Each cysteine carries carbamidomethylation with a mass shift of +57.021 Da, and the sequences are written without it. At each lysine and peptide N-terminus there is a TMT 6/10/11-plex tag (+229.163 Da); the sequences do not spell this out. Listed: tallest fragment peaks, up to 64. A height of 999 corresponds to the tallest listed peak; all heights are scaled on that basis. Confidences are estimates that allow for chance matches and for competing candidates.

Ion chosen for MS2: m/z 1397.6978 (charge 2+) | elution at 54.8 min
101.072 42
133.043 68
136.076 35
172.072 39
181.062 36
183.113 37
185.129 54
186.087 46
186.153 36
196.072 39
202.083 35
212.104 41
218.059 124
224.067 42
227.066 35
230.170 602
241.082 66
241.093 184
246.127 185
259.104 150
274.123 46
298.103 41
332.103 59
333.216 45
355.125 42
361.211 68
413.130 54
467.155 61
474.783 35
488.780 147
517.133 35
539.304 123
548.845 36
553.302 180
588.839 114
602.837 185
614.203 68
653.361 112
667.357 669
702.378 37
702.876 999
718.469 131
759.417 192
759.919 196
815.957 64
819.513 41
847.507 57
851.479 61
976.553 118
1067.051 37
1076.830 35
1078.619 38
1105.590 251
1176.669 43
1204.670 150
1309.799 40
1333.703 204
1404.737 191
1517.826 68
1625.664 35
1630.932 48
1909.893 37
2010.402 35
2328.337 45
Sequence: MKEEEVEALLAGQEDSNGCIN 0.90
PTMs: only the fixed ones
Precursor mass error: +8.7 ppm
Intensity explained: 37%
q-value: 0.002
Source protein: Myosin light chain 1/3, skeletal muscle isoform (Myl1, P05977)
Residues: 157-177
Neutral mass: 2793.381 Da
Peptide ends: one end was not made by the enzyme
Order taken from the database: G12-N21
Annotated peaks:
101.072 42 imm. Q
133.043 68 imm. C(cam)
136.076 35 none
172.072 39 none
181.062 36 none
183.113 37 none
185.129 54 none
186.087 46 none
186.153 36 none
196.072 39 none
202.083 35 none
212.104 41 none
218.059 124 none
224.067 42 none
227.066 35 none
230.170 602 tag ion
241.082 66 none
241.093 184 internal SNG-H2O
246.127 185 none
259.104 150 internal SNG
274.123 46 none
298.103 41 none
332.103 59 internal NGC
333.216 45 a1
355.125 42 none
361.211 68 b1
413.130 54 none
467.155 61 none
474.783 35 none
488.780 147 none
517.133 35 none
539.304 123 none
548.845 36 none
553.302 180 none
588.839 114 none
602.837 185 none
614.203 68 none
653.361 112 none
667.357 669 none
702.378 37 none
702.876 999 none
718.469 131 b2
759.417 192 none
759.919 196 none
815.957 64 b10^2
819.513 41 a3
847.507 57 b3
851.479 61 b11^2
976.553 118 b4
1067.051 37 none
1076.830 35 none
1078.619 38 none
1105.590 251 b5
1176.669 43 a6
1204.670 150 b6
1309.799 40 none
1333.703 204 b7
1404.737 191 b8
1517.826 68 b9
1625.664 35 none
1630.932 48 b10
1909.893 37 none
2010.402 35 none
2328.337 45 none

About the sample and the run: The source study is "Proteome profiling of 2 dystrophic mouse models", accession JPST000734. The sample originates from Mus musculus. Recorded for this sample: strain: C57BL/6 background; material: tibialis anterior muscle; health: mixed: healthy and Duchenne muscular dystrophy models; time: 16 weeks of age; multiplexed genotypes: wild type, mdx, mdx52 (3 mice each); fraction: IEF fraction 23. Protease: trypsin. Instrument used: Q Exactive. Fragmentation used: HCD.